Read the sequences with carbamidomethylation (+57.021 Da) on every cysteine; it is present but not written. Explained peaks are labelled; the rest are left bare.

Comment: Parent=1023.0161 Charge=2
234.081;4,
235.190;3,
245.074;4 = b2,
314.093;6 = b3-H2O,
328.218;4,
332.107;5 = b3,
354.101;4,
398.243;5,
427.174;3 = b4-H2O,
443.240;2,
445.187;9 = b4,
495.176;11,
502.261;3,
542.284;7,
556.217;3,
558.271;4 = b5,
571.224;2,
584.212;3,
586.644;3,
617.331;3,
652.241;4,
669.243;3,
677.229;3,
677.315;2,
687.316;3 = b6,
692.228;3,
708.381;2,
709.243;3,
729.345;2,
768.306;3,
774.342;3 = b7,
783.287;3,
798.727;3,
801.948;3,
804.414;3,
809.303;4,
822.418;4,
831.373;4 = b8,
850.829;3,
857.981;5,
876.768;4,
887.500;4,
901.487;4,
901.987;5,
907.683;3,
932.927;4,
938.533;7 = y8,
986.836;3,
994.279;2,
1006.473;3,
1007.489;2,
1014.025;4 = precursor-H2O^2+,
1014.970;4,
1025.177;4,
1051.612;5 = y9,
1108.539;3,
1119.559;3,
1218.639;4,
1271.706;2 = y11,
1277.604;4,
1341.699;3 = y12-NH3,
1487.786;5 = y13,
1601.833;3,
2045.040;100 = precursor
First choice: DESLLESGYIQSVQHVLK [probable, 90%]
PTMs: none
Bonds covered: 9 of 17
Precursor neutral mass: 2044.018 Da

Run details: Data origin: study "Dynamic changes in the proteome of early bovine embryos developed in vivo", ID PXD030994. The sample was sourced from Bos taurus. Recorded for this sample: strain: Holstein (donor dams); material: pooled embryos; setting: developed in vivo; time: 8-12 cell stage. Proteins were digested with trypsin. The measurements were made on timsTOF Pro.